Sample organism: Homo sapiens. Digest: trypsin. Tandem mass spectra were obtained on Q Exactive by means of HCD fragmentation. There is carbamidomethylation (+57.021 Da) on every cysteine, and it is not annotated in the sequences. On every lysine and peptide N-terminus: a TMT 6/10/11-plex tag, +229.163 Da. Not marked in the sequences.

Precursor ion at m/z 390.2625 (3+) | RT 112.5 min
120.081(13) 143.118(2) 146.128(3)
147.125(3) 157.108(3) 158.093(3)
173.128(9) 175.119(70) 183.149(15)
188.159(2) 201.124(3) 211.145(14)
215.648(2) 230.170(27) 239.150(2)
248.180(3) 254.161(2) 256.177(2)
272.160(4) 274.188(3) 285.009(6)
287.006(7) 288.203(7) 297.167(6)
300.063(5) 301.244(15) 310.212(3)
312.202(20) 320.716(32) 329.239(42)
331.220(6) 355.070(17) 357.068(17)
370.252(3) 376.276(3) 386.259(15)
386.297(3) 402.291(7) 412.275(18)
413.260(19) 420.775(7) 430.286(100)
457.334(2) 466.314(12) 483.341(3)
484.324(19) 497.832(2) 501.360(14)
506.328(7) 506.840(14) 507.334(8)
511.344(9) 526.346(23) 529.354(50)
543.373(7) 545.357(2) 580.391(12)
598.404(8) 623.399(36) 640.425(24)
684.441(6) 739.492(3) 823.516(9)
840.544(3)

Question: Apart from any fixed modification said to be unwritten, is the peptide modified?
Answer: Negative.

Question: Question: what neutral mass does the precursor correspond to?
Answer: 1167.766 Da, from (m/z − 1.00728) × 3.

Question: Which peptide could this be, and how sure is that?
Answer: VTVPLVRR
Match confidence: 99%
Other candidates: none

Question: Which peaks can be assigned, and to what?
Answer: y1 (175.12), y2 (331.22), y3²⁺ (215.65), y4 (543.37), y5 (640.43), y5²⁺ (320.72), y6²⁺ (370.25), y7 (840.54), y7²⁺ (420.78), b1 (329.24), b2 (430.29), b3 (529.35), b5 (739.49), b7²⁺ (497.83), y1-H2O (157.11), y1-NH3 (158.09), y3-NH3 (413.26), y4-NH3 (526.35), y5-NH3 (623.40), y5-NH3²⁺ (312.20), y7-NH3 (823.52), b2-H2O (412.28), b3-H2O (511.34), a1 (301.24), a2 (402.29), a3 (501.36), internal-TV-CO (173.13), internal-PL-CO (183.15), internal-TV (201.12), internal-PL (211.15), internal-VR (256.18), internal-VPL (310.21), internal-PLVR (466.31), intact tag (230.17)

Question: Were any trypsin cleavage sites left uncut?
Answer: 1, on the C-terminal side of R7.

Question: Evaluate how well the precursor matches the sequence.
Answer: Theoretical m/z 390.2624; mass error +0.2 ppm.

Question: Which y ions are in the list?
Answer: y1, y2, y3, y4, y5, y6 and y7.